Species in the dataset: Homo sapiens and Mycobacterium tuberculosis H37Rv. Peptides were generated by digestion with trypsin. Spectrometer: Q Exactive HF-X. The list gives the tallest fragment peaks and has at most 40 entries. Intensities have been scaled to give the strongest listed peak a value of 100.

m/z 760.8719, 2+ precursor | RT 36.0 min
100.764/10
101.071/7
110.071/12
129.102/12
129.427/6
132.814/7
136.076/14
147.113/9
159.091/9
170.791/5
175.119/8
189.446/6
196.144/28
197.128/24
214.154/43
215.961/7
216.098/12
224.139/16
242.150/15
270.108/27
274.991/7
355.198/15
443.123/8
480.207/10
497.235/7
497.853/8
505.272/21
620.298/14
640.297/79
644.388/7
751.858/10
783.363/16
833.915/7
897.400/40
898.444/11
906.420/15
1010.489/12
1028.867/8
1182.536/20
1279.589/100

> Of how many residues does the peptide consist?
14 residues long.

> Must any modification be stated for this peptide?
No modification to report.

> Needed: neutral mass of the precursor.
1519.729 Da [(m/z − 1.00728) × 2].

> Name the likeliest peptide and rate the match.
QLPGDINYDATTGR
Confidence in the match: 99%

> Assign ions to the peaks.
101.071 = a1, 136.076 = imm Y, 175.119 = y1, 214.154 = a2, 224.139 = b2-H2O, 242.150 = b2, 270.108 = PGD internal, 497.235 = y9-NH3++, 505.272 = y5, 620.298 = y6, 640.297 = y12++, 751.858 = parent-H2O++, 783.363 = y7, 897.400 = y8, 1010.489 = y9, 1182.536 = y11, 1279.589 = y12